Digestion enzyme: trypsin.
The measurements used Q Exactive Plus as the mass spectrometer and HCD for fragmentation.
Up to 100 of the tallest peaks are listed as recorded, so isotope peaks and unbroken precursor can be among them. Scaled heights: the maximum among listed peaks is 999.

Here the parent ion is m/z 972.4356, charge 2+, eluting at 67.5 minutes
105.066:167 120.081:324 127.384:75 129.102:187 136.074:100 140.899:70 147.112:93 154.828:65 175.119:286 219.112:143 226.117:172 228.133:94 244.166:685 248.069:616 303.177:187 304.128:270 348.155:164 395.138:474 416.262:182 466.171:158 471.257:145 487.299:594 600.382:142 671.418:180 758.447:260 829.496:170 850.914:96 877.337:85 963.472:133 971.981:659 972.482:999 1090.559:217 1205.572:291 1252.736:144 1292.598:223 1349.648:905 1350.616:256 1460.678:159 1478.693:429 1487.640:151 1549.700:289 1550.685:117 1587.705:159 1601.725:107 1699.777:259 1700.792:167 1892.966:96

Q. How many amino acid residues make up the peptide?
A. The peptide has 18 residues.

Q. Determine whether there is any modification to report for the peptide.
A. Yes, record carbamidomethylation on C2 and carbamidomethylation on C9.

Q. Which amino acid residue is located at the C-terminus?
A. R, that is, arginine.

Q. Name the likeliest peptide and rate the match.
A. SC(cam)FAEGSDC(cam)TASAIALQR (firm)

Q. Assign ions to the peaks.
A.
1349.648: y13
248.069: b2
487.299: y4
395.138: b3
1478.693: y14
120.081: imm. F
1205.572: y11
1549.700: y15
175.119: y1
758.447: y7
1090.559: y10
303.177: y2
416.262: y3
671.418: y6
829.496: y8
348.155: int. FAE
1460.678: y14-H2O
466.171: b4
219.112: int. FA
600.382: y5